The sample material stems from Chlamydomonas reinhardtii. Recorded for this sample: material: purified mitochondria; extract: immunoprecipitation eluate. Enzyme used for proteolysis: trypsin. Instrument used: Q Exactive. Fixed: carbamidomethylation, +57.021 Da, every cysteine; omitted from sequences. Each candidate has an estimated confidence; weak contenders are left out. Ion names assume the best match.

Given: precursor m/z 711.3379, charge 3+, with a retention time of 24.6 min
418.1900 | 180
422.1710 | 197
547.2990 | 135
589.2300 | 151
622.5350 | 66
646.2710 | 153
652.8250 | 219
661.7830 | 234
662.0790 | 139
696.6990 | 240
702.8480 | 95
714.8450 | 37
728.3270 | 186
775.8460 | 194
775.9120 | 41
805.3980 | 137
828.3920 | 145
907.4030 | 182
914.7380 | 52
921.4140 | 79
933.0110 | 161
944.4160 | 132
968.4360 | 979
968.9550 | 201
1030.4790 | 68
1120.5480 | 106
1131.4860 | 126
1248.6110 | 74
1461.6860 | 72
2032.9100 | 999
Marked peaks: y4 547.2990, y12^2 702.8480, b8 728.3270, y6 805.3980, y18^2 968.4360, y10 1248.6110, y13 1461.6860, y19 2032.9100
First choice: VPADSNSGVGEKADEELMQR, 0.90
Modifications: none | Error: +3.1 ppm | Matched intensity: 46% | Cleavages seen: 7 of 19 | Protein's organism: Chlamydomonas reinhardtii | Neutral mass: 2130.992 Da | Cleavage: one end was not made by the enzyme